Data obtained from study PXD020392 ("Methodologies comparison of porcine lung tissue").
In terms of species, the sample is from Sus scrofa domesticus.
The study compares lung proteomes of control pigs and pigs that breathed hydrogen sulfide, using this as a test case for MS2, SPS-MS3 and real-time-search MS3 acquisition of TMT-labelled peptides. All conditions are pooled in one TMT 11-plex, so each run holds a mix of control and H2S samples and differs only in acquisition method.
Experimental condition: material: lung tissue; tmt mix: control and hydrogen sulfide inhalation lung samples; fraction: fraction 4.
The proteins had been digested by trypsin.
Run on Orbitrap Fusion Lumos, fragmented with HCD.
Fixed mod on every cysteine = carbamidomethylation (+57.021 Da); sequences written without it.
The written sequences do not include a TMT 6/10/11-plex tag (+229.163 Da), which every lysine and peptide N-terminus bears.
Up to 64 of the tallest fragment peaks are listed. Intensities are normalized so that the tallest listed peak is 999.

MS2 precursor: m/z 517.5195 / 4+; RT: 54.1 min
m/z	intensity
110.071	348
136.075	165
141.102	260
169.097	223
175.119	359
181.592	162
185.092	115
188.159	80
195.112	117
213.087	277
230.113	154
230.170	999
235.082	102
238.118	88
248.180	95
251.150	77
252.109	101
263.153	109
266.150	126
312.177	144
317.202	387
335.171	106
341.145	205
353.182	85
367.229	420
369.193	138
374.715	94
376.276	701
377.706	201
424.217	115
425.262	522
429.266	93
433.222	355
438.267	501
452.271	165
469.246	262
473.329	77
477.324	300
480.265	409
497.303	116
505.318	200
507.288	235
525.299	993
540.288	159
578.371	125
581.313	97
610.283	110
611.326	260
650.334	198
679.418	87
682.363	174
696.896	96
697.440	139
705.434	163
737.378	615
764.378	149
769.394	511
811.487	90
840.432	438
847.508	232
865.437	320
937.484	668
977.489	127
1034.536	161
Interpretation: HASPDQPAPPASAADLHR (almost certain)
Modifications: only the fixed ones; Calculated mass: 2066.0496 Da; Precursor mass error: -0.4 ppm; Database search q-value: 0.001; Neutral mass: 2066.049 Da
Peak annotations: 110.071 = imm(H); 141.102 = PA-CO internal; 169.097 = PA internal; 175.119 = y(1); 185.092 = SP internal; 195.112 = PP internal; 213.087 = PD internal; 230.113 = ASA internal; 230.170 = cleaved tag; 251.150 = LH internal; 263.153 = b(3)++; 266.150 = PAP internal; 312.177 = y(2); 341.145 = PDQ internal; 353.182 = PPAS internal; 367.229 = b(1); 369.193 = b(5)++; 424.217 = b(6)-H2O++; 425.262 = y(3); 433.222 = b(6)++; 438.267 = b(2); 469.246 = y(9)++; 497.303 = a(3); 507.288 = b(3)-H2O; 525.299 = b(3); 540.288 = y(4); 611.326 = y(5); 682.363 = y(6); 737.378 = b(5); 769.394 = y(7); 840.432 = y(8); 865.437 = b(6); 937.484 = y(9); 1034.536 = y(10)